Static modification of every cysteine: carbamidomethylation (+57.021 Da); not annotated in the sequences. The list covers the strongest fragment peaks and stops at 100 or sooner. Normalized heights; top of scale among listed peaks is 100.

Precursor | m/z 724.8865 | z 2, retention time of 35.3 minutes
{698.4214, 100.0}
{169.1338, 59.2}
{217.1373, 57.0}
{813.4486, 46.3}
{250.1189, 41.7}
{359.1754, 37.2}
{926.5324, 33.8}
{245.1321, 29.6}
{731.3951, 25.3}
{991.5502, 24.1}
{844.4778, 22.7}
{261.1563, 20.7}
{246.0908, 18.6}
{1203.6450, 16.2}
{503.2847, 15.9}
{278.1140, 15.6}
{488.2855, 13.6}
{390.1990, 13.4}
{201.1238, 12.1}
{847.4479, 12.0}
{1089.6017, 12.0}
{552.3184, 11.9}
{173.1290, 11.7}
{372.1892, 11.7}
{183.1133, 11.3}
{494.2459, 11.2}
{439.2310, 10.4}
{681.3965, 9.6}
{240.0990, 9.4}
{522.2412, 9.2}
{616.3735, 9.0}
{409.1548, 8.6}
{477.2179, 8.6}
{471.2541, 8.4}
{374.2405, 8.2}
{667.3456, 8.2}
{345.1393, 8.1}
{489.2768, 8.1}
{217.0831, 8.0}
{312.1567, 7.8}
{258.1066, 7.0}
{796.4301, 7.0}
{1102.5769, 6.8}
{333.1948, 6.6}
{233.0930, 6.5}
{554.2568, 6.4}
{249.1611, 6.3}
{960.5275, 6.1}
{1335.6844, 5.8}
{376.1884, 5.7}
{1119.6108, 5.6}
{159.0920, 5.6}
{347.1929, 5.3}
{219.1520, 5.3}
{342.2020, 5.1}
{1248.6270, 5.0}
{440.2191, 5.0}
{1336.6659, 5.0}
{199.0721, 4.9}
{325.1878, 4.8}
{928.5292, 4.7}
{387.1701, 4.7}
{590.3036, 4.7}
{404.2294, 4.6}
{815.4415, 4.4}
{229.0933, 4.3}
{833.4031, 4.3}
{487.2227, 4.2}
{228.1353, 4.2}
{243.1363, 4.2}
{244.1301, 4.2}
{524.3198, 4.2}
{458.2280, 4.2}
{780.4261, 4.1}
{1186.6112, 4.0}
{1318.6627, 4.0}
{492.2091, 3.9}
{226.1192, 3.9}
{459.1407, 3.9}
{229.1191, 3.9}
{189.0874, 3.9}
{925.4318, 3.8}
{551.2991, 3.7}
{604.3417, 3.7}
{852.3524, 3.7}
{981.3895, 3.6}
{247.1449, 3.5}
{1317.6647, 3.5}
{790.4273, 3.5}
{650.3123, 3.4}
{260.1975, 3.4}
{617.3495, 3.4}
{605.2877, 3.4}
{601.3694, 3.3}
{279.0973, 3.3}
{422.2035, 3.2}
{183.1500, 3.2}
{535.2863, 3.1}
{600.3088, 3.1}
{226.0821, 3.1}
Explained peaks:
173.1290 → a2
183.1133 → b2-H2O
201.1238 → b2
244.1301 → y2-NH3
261.1563 → y2
312.1567 → b3-H2O
342.2020 → internal IDI
345.1393 → internal SEQ
372.1892 → y3-H2O
376.1884 → internal FID
390.1990 → y3
440.2191 → b4-H2O
458.2280 → b4
492.2091 → internal SEQF
503.2847 → y4
551.2991 → y9-H2O++
605.2877 → b5
616.3735 → y5
731.3951 → y6
833.4031 → b7
844.4778 → y7
991.5502 → y8
1102.5769 → y9-NH3
1119.6108 → y9
1317.6647 → y11-H2O
1318.6627 → y11-NH3
1335.6844 → y11
Hits:
1) LSEQFIDIIENK	firm
Modified residues: none; Precursor error: +1.8 ppm; Backbone bonds with an ion: 10 of 11; Measured neutral mass: 1447.758 Da; Residues whose order the peaks leave open: N11-K12

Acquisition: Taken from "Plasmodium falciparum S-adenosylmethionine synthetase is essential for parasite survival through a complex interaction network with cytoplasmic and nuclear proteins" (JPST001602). Recorded for this sample: organism: Plasmodium falciparum; strain: NF54; extract: streptavidin pull-down of biotinylated proteins; method: nanoLC-MS/MS Orbitrap Exploris 480 DDA positive mode. The peptides come from proteins digested with trypsin. Fragmented using HCD.